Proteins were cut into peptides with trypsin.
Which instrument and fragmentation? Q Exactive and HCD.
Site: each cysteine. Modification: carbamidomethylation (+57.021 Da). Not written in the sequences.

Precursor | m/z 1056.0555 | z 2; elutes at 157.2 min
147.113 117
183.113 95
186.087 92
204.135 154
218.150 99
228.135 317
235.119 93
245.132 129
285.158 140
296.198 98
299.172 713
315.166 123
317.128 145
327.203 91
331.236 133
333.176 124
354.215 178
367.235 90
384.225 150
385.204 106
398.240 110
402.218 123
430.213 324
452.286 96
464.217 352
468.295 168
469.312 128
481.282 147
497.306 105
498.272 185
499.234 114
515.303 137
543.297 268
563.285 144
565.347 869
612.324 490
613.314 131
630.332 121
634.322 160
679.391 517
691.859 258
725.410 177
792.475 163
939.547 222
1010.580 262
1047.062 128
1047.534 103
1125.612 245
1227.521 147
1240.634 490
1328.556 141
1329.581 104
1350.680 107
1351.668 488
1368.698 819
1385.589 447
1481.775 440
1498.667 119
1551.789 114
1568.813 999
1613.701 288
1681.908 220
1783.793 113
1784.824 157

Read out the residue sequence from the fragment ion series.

The 2+ precursor ion, m/z 1056.0555, has neutral mass 2110.096 Da.

y ladder as read from the C-terminus, with water plus a proton (19.018) as the base:
y1 147.113: +128.095 = K
y2 218.150: +71.037 = A
y3 331.236: +113.086 = L/I
y4 468.295: +137.059 = H
y5 565.347: +97.052 = P
y6 679.391: +114.044 = N
y7 792.475: +113.084 = L/I
y8 939.547: +147.072 = F
y9 1010.580: +71.033 = A
y10 1125.612: +115.032 = D
y11 1240.634: +115.022 = D
y12 1368.698: +128.064 = Q
y13 1481.775: +113.077 = L/I
y14 1568.813: +87.038 = S
y15 1681.908: +113.095 = L/I
Going from the last y ion to the whole peptide (MH+): 429.20 = residues not identified by this step

The b-ion series, read from the N-terminus, with a start of 1.007 (one proton):
b? 299.172: +298.165 = residues not identified by this step
b? 430.213: +131.041 = M
b? 543.297: +113.084 = L/I
b? 630.332: +87.035 = S

That gives {298.165}MLSLQDDAFLNPHLAK; these steps do not settle the rest. Read L as L or I.

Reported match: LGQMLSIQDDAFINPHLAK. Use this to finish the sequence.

298.165 = LGQ (calculated 298.164)
Its calculated mass is 2110.088 Da, and the precursor gives 2110.096.

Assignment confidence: 99%
Fragment annotation:
1568.813: y14
565.347: y5
1368.698: y12
299.172: b3
679.391: y6
612.324: b6-H2O
1240.634: y11
1351.668: y12-NH3
1481.775: y13
430.213: b4
228.135: internal-IN
543.297: b5
1010.580: y9
1125.612: y10
939.547: y8
1681.908: y15
725.410: b7-H2O
468.295: y4
792.475: y7
317.128: internal-GQM
515.303: a5
331.236: y3
245.132: internal-ML
402.218: a4
630.332: b6
147.113: y1
1551.789: y14-NH3
1350.680: y12-H2O
1047.534: parent-NH3++
218.150: y2
235.119: internal-PH
186.087: internal-GQ